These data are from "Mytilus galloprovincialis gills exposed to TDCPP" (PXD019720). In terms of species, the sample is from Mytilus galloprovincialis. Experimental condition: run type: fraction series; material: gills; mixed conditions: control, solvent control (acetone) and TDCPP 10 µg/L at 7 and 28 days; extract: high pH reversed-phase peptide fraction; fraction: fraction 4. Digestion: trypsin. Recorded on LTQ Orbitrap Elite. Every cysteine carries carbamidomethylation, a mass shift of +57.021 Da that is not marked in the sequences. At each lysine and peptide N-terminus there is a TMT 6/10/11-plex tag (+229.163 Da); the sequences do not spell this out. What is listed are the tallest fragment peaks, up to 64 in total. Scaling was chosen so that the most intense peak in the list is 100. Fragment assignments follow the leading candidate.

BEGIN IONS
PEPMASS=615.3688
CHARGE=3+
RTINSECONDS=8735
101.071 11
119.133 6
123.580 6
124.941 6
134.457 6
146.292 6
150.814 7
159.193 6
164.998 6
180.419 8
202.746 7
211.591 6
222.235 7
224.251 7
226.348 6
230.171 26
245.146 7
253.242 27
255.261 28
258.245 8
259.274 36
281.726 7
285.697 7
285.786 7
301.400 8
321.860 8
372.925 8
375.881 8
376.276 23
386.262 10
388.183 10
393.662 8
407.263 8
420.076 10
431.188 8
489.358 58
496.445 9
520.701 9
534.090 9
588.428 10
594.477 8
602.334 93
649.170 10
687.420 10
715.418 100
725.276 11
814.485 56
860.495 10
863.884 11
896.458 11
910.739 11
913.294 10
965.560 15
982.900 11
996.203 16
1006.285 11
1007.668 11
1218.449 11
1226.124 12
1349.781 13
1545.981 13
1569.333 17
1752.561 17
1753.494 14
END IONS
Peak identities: 715.418 -> b5 | 602.334 -> b4 | 489.358 -> y2 | 814.485 -> b6 | 230.171 -> intact tag | 376.276 -> y1 | 101.071 -> immonium Q | 386.262 -> b2 | 588.428 -> y3 | 687.420 -> a5
Peptide: GVTDLVQENAVLK, almost certain, 99%
PTMs: only the fixed ones | Formula: C76[13C]8H144N18[15N]2O25 | Calculated mass: 1843.0821 Da | Intensity explained: 41% | Bond coverage: 7 of 12 | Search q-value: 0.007 | Taxon: Mytilus galloprovincialis | Precursor neutral mass: 1843.085 Da